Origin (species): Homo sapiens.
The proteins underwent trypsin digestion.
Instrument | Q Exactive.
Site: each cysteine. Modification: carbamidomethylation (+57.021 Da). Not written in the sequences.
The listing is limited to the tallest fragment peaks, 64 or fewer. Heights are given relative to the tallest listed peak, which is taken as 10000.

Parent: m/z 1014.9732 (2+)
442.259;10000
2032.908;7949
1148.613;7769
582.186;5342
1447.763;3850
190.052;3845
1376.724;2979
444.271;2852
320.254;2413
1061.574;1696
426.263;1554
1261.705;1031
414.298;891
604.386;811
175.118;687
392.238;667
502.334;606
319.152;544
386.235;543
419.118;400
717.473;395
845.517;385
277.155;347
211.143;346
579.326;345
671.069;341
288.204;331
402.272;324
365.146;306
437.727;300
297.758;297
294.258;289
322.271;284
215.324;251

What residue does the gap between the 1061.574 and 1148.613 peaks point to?
Subtraction gives 87.039, which matches the residue mass of serine (S) (87.032).

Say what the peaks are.
175.118 -> y1, 190.052 -> b1, 288.204 -> y2, 419.118 -> b3, 502.334 -> y4, 582.186 -> b4, 845.517 -> y7, 1061.574 -> y9, 1148.613 -> y10, 1261.705 -> y11, 1376.724 -> y12, 1447.763 -> y13

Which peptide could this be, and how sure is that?
- (+42.01)-M(+15.99)DNYADLSDTELTTLLR	99%

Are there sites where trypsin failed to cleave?
No site was missed.

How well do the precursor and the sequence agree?
With a calculated m/z of 1014.9752, the error comes to -1.9 ppm.

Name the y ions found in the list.
y1, y2, y4, y7, y9, y10, y11, y12 and y13.

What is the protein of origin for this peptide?
Emerin (EMD, P50402), residues 1 to 17.